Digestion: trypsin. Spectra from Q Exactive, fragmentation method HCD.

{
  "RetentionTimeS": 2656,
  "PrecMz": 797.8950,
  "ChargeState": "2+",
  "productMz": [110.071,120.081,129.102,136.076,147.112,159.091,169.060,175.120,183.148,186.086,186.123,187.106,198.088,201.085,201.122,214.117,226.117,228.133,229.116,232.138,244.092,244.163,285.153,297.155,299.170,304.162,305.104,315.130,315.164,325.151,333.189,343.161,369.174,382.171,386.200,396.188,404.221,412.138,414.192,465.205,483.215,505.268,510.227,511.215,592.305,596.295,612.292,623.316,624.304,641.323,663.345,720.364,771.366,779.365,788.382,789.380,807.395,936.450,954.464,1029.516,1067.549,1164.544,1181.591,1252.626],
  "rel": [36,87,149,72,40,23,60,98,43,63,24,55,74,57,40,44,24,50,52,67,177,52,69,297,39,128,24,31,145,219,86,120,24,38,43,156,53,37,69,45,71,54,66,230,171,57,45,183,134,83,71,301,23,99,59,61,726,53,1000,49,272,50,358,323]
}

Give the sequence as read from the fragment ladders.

The precursor, m/z 797.8950 with charge state 2+, has neutral mass 1593.775 Da.

y series, reading in from the C-terminus, initial value water plus a proton (19.018):
y1 175.120: +156.102 = R
y2 232.138: +57.018 = G
y3 333.189: +101.051 = T
y4 404.221: +71.032 = A
y5 505.268: +101.047 = T
y6 592.305: +87.037 = S
y7 663.345: +71.040 = A
y8 720.364: +57.019 = G
y9 807.395: +87.031 = S
y10 954.464: +147.069 = F
y11 1067.549: +113.085 = L/I
y12 1181.591: +114.042 = N
y13 1252.626: +71.035 = A
MH+ - last y ion: 342.16 = a gap (residues unknown)

b series, reading in from the N-terminus, initial value a proton (1.007):
b ion 244.092: +243.085 = a gap consistent with D + Q, or E + N, or G + W
b ion 343.161: +99.069 = V
b ion 414.192: +71.031 = A
b ion 641.323: +227.131 = a gap consistent with A + R, or L/I + N, or Q + V
b ion 788.382: +147.059 = F

From these steps alone: [243.085 Da]VANLFSGASTATGR. L stands for leucine or isoleucine, which have the same mass.

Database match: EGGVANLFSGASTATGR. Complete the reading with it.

243.085: EGG, 243.086 by calculation
Whole peptide: calculated 1593.775 Da, measured 1593.775.

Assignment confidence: firm
Explained peaks:
m/z 120.081: imm F
m/z 169.060: b2-H2O
m/z 175.120: y1
m/z 186.086: int. AN
m/z 214.117: int. GGV
m/z 228.133: int. NL
m/z 232.138: y2
m/z 244.092: b3
m/z 285.153: int. VAN
m/z 299.170: int. ANL
m/z 315.164: a4
m/z 325.151: b4-H2O
m/z 333.189: y3
m/z 343.161: b4
m/z 386.200: a5
m/z 396.188: b5-H2O
m/z 404.221: y4
m/z 414.192: b5
m/z 505.268: y5
m/z 510.227: b6-H2O
m/z 511.215: b6-NH3
m/z 592.305: y6
m/z 623.316: b7-H2O
m/z 624.304: b7-NH3
m/z 641.323: b7
m/z 663.345: y7
m/z 720.364: y8
m/z 771.366: b8-NH3
m/z 788.382: b8
m/z 789.380: precursor-NH3²⁺
m/z 807.395: y9
m/z 936.450: y10-H2O
m/z 954.464: y10
m/z 1067.549: y11
m/z 1181.591: y12
m/z 1252.626: y13